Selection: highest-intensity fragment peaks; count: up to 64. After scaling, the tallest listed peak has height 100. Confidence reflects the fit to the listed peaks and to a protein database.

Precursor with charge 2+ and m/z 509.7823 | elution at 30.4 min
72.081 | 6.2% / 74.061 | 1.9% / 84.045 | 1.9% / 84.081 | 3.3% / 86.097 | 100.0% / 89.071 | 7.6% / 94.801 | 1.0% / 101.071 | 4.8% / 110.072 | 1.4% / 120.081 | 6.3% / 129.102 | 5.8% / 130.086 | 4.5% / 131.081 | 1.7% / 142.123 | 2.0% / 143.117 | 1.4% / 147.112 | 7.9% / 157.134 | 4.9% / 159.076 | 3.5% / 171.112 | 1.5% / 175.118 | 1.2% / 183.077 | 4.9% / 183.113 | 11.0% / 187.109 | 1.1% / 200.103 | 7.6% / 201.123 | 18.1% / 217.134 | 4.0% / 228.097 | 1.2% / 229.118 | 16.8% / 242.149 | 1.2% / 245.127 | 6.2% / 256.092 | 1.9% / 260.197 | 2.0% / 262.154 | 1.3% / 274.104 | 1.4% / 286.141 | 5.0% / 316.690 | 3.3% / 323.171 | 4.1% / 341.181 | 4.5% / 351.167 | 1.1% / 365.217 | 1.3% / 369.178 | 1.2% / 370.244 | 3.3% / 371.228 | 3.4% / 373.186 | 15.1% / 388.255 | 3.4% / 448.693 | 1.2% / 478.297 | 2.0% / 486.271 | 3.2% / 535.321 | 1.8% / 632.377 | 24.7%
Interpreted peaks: 74.061 is imm T, 84.045 is imm Q-NH3, 84.081 is imm K-NH3, 86.097 is imm L/I, 101.071 is imm Q, 120.081 is imm F, 129.102 is y1-H2O, 130.086 is y1-NH3, 131.081 is int(GT-CO), 147.112 is y1, 159.076 is int(GT), 201.123 is a2, 217.134 is int(PF-CO), 229.118 is b2, 242.149 is int(QL), 245.127 is int(PF), 256.092 is int(DGT-H2O), 260.197 is y2, 274.104 is int(DGT), 286.141 is b3, 316.690 is y5++, 369.178 is b4-H2O, 370.244 is y3-H2O, 371.228 is y3-NH3, 373.186 is int(PFQ), 388.255 is y3, 486.271 is int(PFQL), 535.321 is y4, 632.377 is y5
Likeliest peptide: LDGTPFQLK 99%
Modifications: none
Precursor mass error: +0.5 ppm
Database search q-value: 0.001
Neutral mass: 1017.550 Da

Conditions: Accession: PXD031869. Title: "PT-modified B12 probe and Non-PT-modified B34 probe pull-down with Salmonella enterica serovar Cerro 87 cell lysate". Origin (species): Salmonella enterica subsp. enterica serovar Cerro. Pull-down of proteins from Salmonella enterica serovar Cerro 87 lysate using biotinylated DNA probes with or without phosphorothioate (PT) modification. The design compares proteins bound to the PT-modified probe (B12) with those bound to the non-PT probe (B34), which has the same sequence. Experimental condition: strain: Cerro 87; material: cell lysate pull-down; medium: LB; treatment: PT-modified DNA probe B12 pull-down. The protease here was trypsin. Mass spectrometer: Q Exactive.